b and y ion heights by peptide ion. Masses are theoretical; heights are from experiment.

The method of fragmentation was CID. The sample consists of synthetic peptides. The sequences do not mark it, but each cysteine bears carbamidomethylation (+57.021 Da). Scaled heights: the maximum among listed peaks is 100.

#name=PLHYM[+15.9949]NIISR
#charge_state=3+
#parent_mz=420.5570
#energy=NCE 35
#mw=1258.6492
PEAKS
175.119 <2> y1+
244.663 <2> y4++
262.151 <18> y2+
329.655 <10> b5++
348.203 <6> b3+
375.235 <100> y3+
386.676 <15> b6++
443.218 <28> b7++
456.734 <8> y7++
488.319 <7> y4+
499.760 <2> b8++
511.266 <3> b4+
525.263 <2> y8++
581.805 <5> y9++
602.362 <9> y5+
658.302 <5> b5+
772.345 <13> b6+
885.429 <3> b7+

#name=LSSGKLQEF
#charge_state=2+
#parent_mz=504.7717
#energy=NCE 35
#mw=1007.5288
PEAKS
166.086 <20> y1+
201.123 <31> b2+
295.129 <11> y2+
404.714 <27> y7++
422.232 <31> b8++
423.187 <4> y3+
448.230 <7> y8++
473.272 <9> b5+
536.271 <4> y4+
586.356 <7> b6+
664.366 <2> y5+
714.414 <40> b7+
721.388 <13> y6+
808.420 <100> y7+
843.457 <44> b8+
895.452 <18> y8+

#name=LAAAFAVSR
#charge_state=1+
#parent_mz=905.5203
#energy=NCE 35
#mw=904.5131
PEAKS
256.166 <2> b3+
262.151 <5> y2+
327.203 <21> b4+
361.219 <70> y3+
432.257 <97> y4+
474.271 <57> b5+
545.308 <100> b6+
579.325 <36> y5+
644.377 <67> b7+
650.362 <26> y6+
721.399 <41> y7+
731.409 <23> b8+
792.436 <17> y8+

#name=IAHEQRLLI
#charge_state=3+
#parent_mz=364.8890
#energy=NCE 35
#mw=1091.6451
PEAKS
132.102 <10> y1+
245.186 <2> y2+
322.187 <4> b3+
386.240 <1> y6++
424.741 <27> b7++
454.769 <6> y7++
481.283 <100> b8++
490.288 <66> y8++
514.371 <1> y4+